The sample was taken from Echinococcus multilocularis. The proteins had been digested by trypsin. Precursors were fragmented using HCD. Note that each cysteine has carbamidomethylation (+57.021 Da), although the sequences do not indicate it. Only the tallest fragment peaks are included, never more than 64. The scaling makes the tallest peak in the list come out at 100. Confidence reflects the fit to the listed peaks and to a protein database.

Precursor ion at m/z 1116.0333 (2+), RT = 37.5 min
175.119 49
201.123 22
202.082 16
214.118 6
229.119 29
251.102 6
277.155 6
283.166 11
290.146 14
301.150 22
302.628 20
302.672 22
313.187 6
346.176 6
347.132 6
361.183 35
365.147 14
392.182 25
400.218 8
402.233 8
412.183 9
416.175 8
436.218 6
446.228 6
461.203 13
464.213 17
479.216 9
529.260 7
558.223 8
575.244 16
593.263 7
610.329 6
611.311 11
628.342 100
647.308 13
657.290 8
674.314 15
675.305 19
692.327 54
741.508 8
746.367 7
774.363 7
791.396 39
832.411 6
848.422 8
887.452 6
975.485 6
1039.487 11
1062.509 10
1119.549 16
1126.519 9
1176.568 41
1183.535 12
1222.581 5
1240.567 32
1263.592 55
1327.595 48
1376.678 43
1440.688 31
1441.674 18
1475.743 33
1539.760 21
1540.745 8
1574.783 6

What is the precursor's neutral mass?
The value is 2230.052 Da, the product of (m/z − 1.00728) and 2.

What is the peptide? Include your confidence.
#1 DLYSNVVLSGGSTM(+15.99)YPGIADR (0.99)

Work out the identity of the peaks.
y1 (175.119), y2 (290.146), y3 (361.183), y6 (628.342), y9 (1039.487), y10 (1126.519), y11 (1183.535), y12 (1240.567), y13 (1327.595), y15 (1539.760), b2 (229.119), b3 (392.182), b4 (479.216), b5 (593.263), b6 (692.327), b7 (791.396), y6-18 (610.329), y6-17 (611.311), y9-64 (975.485), y11-64 (1119.549), y12-64 (1176.568), y13-64 (1263.592), y14-64 (1376.678), y15-64 (1475.743), b4-18 (461.203), b5-18 (575.244), b6-18 (674.314), b6-17 (675.305), b7-17 (774.363), b8-17 (887.452), a2 (201.123), int(SN) (202.082), int(NV) (214.118), int(YS) (251.102), int(LY) (277.155), int(SNV) (301.150), int(NVV) (313.187), int(YSN) (365.147), int(SNVV) (400.218), int(YSNV) (464.213)

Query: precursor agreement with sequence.
Using the theoretical m/z of 1116.0361, one obtains an error of -2.5 ppm.